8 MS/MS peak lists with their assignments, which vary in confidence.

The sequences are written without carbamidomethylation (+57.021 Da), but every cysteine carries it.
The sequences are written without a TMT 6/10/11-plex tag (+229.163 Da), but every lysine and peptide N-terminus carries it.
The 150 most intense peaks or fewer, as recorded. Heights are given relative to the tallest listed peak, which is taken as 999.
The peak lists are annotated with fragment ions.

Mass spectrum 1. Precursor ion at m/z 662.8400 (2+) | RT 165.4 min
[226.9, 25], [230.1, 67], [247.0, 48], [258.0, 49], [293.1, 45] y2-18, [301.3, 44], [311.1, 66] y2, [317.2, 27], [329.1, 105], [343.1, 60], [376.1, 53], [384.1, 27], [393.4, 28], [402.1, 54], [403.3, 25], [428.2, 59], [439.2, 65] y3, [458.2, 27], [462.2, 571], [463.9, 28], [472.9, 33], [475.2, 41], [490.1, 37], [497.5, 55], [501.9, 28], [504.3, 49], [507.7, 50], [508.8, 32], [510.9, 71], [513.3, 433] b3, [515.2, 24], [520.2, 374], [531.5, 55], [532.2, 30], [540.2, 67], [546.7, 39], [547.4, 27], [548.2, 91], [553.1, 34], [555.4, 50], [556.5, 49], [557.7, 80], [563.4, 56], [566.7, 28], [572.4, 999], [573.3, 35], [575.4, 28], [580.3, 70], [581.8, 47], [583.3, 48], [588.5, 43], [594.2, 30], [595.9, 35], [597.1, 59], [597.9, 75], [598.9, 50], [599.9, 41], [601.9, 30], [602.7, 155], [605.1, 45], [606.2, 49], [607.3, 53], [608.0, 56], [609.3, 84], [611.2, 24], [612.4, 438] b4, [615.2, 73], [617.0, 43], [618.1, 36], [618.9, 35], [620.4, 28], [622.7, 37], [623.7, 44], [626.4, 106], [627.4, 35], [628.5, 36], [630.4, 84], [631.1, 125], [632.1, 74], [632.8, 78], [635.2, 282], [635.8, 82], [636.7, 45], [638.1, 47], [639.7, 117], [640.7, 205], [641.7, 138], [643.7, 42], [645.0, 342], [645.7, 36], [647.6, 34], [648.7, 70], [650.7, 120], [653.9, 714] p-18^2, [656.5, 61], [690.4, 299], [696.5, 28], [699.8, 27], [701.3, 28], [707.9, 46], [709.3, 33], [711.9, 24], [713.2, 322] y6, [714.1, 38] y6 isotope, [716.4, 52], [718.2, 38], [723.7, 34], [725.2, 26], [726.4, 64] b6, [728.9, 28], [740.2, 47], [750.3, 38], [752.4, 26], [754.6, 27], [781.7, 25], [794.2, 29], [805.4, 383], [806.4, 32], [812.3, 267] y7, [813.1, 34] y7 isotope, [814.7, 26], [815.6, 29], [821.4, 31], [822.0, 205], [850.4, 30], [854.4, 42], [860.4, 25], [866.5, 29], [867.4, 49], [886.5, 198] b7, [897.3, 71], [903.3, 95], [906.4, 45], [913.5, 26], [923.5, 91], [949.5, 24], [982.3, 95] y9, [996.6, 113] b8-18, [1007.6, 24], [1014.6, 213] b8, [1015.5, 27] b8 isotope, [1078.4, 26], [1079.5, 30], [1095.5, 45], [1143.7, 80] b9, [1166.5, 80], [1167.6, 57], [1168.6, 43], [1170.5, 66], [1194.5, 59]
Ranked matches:
1) IGIVGGCQEY: 99%
Precursor error: -3.1 ppm; Explained intensity: 25%

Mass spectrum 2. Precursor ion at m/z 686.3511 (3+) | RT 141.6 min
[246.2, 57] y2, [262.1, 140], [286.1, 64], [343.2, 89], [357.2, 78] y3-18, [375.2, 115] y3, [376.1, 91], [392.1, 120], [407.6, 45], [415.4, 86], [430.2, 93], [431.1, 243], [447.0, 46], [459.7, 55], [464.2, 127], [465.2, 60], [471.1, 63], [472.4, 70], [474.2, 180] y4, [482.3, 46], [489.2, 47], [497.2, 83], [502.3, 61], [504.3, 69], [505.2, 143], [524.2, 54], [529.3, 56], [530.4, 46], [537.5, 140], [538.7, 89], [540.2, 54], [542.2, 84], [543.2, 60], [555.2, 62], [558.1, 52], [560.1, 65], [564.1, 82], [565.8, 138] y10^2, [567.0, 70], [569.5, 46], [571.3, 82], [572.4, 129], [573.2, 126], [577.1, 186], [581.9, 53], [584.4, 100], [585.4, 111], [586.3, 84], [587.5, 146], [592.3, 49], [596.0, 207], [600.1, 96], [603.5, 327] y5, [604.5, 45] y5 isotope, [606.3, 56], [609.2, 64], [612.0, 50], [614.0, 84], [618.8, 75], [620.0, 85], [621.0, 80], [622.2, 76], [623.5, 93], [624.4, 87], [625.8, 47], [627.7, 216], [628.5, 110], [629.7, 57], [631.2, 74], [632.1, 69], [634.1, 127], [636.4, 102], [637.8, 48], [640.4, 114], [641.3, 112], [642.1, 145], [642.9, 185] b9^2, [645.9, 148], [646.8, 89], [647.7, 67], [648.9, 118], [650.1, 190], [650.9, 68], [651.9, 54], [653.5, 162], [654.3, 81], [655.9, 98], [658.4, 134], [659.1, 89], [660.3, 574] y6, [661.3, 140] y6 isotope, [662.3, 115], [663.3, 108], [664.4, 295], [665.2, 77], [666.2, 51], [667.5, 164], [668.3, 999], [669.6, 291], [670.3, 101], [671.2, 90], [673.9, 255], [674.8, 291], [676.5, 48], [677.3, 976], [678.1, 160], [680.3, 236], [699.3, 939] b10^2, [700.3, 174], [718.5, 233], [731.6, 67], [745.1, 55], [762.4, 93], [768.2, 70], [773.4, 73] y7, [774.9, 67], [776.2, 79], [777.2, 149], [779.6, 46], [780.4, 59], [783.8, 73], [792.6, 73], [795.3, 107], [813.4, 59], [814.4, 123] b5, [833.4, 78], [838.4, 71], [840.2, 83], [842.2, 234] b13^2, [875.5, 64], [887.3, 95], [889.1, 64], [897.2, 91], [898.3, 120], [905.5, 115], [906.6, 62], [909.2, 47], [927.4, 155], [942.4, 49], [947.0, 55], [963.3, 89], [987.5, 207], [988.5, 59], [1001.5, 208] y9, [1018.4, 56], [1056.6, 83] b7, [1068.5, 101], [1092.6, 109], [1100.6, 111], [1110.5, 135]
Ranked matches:
1) NQN[Deamidated]INLENNLGEVEAR: 55%
2) N[Deamidated]QNINLENNLGEVEAR: 40%
Species: Rattus norvegicus

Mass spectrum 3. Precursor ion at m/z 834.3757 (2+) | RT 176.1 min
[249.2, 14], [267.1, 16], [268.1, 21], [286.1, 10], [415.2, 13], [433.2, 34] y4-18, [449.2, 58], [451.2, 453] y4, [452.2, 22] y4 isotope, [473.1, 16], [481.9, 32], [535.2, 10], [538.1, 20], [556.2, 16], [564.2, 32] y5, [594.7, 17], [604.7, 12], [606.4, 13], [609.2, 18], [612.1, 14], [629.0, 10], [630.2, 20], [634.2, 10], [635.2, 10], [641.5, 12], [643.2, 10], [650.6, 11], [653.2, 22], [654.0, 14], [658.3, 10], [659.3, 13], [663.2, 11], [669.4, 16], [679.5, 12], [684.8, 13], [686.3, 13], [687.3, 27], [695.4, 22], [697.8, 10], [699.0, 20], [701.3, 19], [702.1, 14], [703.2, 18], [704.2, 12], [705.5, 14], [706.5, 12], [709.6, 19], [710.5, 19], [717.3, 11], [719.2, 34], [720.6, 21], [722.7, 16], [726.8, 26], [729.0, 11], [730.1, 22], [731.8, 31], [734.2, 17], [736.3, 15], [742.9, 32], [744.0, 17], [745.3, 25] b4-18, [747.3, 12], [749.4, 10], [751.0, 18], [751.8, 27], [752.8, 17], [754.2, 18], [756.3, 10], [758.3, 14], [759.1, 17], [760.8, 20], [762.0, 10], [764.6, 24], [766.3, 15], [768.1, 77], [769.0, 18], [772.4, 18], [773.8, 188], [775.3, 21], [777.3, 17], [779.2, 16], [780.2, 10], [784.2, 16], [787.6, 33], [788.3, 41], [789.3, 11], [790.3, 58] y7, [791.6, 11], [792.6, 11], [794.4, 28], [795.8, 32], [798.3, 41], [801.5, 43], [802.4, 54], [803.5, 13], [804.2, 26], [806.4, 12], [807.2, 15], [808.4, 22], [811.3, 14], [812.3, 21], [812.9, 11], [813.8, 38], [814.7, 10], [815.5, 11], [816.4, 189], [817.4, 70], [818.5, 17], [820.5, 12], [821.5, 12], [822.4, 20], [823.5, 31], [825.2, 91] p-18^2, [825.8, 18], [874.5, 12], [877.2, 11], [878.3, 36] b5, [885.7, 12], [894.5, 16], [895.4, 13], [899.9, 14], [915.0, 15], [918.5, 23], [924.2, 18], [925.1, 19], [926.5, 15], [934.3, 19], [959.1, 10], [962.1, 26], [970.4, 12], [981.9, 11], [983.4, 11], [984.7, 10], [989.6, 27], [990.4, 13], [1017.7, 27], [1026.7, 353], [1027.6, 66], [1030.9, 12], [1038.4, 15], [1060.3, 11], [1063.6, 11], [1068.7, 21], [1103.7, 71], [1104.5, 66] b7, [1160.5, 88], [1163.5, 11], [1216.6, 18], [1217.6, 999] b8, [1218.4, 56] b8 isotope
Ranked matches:
1) CM[Oxidation]EPDPEIPSTF: 30%
2) other: 70%

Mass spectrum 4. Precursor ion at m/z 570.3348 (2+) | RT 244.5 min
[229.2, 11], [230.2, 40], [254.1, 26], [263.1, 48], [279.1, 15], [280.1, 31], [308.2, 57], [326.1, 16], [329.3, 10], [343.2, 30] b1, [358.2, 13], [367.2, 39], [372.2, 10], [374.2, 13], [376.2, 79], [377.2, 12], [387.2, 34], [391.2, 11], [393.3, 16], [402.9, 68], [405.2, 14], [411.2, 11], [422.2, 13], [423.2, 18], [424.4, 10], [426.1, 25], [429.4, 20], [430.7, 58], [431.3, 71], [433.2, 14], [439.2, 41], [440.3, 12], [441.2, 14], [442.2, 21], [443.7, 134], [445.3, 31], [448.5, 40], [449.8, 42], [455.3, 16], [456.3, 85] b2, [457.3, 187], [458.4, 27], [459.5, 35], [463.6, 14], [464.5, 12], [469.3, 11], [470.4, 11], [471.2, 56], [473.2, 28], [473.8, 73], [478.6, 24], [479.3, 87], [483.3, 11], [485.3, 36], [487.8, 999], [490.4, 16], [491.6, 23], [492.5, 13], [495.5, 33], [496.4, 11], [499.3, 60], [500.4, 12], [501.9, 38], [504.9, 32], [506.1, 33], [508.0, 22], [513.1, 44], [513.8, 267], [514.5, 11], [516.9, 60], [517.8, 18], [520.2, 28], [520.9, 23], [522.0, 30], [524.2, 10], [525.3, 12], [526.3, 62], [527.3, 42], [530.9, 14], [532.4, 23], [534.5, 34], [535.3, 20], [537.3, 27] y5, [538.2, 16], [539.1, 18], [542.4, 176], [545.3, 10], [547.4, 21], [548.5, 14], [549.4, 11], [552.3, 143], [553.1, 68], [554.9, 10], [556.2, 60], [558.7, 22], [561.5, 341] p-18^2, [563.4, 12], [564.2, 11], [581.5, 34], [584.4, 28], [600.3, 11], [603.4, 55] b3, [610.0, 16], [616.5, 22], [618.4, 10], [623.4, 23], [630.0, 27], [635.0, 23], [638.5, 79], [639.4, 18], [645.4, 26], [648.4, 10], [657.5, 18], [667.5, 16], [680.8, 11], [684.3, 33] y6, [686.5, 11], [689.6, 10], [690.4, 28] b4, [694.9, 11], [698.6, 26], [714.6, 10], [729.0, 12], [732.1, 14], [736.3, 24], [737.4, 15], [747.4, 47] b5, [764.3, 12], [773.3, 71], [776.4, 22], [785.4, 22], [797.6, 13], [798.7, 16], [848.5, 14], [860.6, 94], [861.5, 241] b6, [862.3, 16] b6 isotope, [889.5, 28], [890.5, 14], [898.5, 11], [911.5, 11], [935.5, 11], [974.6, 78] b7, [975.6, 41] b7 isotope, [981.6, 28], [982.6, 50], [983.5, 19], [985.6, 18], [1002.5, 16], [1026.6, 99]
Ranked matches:
1) IIFSGNLF: 90%
Precursor error: -3.4 ppm; Explained intensity: 16%; Species: Rattus norvegicus

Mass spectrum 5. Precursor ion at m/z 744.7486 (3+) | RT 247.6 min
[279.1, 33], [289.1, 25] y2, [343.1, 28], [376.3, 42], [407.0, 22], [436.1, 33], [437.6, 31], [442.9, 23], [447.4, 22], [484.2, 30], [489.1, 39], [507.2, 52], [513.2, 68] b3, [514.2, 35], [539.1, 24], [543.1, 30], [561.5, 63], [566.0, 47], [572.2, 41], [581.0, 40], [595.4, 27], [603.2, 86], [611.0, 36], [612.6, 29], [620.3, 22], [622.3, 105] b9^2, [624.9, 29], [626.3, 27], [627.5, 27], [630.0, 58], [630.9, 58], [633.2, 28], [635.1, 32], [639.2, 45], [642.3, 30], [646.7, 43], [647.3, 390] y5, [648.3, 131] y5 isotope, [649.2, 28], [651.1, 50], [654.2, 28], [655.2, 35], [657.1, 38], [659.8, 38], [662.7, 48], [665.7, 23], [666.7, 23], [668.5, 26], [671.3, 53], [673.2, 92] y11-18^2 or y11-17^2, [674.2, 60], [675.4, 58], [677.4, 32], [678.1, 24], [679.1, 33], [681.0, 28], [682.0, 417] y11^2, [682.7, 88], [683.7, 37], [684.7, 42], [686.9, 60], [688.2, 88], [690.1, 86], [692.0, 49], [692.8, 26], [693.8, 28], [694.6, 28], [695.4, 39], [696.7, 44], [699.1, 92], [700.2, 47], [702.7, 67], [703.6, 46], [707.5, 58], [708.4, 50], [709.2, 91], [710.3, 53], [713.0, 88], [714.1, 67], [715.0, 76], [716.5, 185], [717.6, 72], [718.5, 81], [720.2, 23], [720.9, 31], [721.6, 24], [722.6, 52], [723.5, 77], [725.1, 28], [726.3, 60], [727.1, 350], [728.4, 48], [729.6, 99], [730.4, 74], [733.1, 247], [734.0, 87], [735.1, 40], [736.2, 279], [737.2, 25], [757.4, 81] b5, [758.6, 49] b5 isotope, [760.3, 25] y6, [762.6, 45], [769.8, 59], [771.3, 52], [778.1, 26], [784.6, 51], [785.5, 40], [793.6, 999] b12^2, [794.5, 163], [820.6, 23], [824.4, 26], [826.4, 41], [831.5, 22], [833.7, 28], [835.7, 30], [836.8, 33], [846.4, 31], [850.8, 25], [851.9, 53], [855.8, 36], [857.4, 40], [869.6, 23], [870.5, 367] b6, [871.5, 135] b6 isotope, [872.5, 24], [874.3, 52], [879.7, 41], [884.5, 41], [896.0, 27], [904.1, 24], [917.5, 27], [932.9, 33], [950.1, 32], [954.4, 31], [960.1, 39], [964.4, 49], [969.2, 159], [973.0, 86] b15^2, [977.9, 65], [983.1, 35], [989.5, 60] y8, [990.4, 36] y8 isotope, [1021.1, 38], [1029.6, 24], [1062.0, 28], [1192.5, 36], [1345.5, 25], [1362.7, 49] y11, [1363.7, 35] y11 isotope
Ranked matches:
1) IGLPFIPYLDNLPNFNR: 80%
2) other: 20%

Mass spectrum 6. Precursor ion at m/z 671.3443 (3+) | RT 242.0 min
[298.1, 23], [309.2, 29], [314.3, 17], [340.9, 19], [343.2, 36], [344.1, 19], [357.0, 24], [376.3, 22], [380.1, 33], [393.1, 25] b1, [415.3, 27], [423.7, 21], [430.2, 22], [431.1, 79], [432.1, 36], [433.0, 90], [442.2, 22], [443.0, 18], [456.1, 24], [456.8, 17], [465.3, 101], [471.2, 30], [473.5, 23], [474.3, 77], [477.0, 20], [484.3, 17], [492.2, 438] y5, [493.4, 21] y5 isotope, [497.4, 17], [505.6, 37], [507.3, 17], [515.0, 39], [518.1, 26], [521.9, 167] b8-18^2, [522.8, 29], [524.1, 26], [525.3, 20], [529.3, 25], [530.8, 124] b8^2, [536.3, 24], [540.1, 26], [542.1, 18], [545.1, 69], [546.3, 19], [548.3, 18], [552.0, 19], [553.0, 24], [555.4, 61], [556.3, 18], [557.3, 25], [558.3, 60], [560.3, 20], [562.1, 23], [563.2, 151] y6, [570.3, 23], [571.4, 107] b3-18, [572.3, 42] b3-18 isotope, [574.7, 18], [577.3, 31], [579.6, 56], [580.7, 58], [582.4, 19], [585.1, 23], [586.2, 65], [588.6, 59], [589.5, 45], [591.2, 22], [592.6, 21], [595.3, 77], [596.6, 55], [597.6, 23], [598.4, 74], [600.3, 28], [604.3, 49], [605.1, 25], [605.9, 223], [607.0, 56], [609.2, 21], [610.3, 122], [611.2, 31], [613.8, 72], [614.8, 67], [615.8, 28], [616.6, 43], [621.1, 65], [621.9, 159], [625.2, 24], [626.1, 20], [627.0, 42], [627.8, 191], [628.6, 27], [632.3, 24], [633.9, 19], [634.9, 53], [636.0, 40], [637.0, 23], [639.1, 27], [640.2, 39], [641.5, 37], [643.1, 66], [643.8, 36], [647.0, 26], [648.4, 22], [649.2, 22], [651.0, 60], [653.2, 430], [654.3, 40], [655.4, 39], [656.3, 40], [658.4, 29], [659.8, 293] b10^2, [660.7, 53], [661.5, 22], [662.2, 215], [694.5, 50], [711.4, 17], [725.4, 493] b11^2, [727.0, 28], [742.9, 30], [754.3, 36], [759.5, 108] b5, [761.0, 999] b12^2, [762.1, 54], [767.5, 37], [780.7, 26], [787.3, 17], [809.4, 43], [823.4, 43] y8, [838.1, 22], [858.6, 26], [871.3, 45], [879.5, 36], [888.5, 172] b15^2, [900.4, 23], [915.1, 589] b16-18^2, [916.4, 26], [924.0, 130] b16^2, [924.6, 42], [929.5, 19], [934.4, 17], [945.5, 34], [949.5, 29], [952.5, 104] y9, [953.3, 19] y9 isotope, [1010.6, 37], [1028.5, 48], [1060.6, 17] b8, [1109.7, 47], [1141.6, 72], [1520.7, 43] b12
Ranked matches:
1) YPVAVSTLEEMAPGTAF: 90%
Precursor error: -3.2 ppm; Explained intensity: 42%; Species: Rattus norvegicus

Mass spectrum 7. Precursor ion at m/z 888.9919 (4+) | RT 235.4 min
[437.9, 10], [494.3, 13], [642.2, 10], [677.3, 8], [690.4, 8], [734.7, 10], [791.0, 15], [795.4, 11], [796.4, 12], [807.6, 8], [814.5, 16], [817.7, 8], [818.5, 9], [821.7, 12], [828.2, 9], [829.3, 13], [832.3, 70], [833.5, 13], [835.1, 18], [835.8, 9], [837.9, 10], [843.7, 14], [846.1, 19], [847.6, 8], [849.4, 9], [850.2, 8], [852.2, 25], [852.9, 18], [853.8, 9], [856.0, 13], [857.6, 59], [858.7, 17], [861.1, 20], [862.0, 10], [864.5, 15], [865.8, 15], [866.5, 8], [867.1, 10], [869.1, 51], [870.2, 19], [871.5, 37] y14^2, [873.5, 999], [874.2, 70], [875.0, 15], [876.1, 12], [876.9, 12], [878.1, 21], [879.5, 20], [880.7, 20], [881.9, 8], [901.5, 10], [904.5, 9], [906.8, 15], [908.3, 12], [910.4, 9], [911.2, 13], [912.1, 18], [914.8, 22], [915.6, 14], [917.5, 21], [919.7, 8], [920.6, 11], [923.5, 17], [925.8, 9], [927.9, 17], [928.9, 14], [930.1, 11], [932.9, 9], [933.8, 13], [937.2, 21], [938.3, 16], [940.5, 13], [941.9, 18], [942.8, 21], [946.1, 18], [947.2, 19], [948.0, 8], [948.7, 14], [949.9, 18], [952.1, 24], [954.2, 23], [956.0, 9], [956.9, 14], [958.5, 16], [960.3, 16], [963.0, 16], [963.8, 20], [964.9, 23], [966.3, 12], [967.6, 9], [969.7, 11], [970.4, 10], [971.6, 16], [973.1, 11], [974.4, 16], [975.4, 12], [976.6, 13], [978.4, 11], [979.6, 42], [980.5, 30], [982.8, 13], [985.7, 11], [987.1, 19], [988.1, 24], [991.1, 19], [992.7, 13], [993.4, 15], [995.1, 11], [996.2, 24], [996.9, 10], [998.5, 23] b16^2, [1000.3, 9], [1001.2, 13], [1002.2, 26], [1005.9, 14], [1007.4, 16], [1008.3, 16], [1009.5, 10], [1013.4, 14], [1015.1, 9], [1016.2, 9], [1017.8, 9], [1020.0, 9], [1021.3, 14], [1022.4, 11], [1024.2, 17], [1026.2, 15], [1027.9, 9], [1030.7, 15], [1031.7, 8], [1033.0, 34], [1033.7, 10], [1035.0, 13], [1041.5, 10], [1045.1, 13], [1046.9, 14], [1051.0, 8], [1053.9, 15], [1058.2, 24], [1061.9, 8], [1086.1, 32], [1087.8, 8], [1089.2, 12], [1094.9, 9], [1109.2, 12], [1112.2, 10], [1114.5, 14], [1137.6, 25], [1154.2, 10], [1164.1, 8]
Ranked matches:
1) M[Oxidation]LLLPLLVLLCVVSVSSSGSQTCEETLK with an M+2 precursor: 30%
2) other: 70%

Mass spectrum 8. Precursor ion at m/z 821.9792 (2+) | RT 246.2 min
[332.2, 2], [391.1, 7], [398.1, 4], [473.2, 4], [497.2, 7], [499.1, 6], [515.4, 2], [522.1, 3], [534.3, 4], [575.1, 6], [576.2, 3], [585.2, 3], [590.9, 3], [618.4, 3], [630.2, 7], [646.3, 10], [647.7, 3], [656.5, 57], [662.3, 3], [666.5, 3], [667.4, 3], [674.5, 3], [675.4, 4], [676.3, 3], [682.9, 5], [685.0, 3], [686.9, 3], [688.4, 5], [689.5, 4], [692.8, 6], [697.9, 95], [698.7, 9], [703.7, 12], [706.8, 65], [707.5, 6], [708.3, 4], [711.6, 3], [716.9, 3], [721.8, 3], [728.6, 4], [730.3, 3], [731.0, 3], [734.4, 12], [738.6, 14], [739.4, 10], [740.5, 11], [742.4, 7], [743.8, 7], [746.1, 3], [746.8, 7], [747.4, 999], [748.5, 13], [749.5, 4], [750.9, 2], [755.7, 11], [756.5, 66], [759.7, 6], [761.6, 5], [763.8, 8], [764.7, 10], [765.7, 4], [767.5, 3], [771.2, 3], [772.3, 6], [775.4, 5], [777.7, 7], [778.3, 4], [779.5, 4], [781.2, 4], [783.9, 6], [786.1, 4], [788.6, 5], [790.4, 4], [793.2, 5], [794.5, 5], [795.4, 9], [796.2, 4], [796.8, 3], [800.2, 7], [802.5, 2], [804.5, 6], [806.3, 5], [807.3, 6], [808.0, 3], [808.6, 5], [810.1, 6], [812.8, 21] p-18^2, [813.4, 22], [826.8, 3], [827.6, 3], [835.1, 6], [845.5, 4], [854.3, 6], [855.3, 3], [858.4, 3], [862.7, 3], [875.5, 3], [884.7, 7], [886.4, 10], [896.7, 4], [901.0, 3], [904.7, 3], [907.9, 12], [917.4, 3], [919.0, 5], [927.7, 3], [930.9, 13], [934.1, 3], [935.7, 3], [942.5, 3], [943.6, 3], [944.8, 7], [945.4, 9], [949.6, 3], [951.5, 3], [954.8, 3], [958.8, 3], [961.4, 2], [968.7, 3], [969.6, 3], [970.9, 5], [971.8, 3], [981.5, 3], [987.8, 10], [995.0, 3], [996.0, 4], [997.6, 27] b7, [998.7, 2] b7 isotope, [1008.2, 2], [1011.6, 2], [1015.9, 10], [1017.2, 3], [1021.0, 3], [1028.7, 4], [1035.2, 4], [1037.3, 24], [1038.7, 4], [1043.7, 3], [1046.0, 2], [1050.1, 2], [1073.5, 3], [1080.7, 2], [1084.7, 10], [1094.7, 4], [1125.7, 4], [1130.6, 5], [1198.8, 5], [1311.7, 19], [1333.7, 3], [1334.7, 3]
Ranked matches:
1) LQNLDALSNLTVL: 90%
Precursor error: -4.0 ppm; Explained intensity: 2%

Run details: The sample derives from Rattus norvegicus. Rats were fed a choline-deficient L-amino acid-defined (CDAA) diet with cholesterol to induce NASH or a choline-supplemented (CSAA) control diet, and liver and plasma were profiled by TMT proteomics at 12 weeks to find fibrosis-predictive plasma biomarkers. Healthy and diseased animals were distributed equally across TMT plexes, and the results were integrated with liver RNA-Seq and histology. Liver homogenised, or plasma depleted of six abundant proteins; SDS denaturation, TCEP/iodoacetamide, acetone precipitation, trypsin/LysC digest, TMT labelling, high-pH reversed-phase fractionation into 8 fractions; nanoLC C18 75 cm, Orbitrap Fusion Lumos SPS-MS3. The sample: strain: Han Wistar (RjHan:WI); time: 12 weeks on diet; diet: CDAA and CSAA animals mixed in one TMT plex. Enzyme: trypsin. Precursors were fragmented using CID; instrument: Orbitrap Fusion Lumos. Fragment tolerance: 0.5 m/z.